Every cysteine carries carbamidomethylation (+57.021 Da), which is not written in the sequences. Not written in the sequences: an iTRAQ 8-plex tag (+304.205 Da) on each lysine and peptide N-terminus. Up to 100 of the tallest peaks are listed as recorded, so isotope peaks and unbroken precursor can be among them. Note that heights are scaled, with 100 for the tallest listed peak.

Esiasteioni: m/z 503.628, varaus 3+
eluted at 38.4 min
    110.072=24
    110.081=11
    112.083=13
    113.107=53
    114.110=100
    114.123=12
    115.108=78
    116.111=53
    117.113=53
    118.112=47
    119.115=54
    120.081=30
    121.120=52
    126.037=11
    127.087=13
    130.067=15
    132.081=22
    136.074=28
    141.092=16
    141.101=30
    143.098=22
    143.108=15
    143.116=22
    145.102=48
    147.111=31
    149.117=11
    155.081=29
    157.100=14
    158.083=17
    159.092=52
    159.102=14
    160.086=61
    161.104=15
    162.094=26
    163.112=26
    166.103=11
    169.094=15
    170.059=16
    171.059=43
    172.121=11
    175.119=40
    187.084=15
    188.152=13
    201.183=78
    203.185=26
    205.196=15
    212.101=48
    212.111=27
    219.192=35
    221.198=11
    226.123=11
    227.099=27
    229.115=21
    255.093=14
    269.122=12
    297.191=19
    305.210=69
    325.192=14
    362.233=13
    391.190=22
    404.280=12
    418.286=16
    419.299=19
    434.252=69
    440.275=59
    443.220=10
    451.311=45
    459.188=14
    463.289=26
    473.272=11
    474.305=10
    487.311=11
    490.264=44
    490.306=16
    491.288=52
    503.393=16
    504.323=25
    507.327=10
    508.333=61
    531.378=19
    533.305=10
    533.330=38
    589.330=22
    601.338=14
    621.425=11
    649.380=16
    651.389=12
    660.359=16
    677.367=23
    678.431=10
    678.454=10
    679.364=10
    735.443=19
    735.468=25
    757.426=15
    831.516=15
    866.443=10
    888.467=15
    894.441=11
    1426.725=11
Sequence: WWPGGLGK
Reliability: firm
PTMs: only the fixed ones
Molecular formula: C59[13C]14H109N17[15N]2O15
Backbone bonds with an ion: 7 of 7
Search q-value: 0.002
Precursor neutral mass: 1507.862 Da
Residues the ladder does not order: none
Fragment assignments:
451.311  y1+
508.333  y2+
621.425  y3+
678.454  y4+
735.468  y5+
491.288  b1+
677.367  b2+
888.467  b5+
463.289  a1+
649.380  a2+
159.092  Imm-W
305.210  whole tag
113.107  reporter ion
114.110  reporter ion
114.123  reporter ion
115.108  reporter ion
116.111  reporter ion
117.113  reporter ion
118.112  reporter ion
119.115  reporter ion
121.120  reporter ion

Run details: Sample origin: Mus musculus. Peptides were produced with trypsin as the protease. Analysis was carried out on TripleTOF 5600.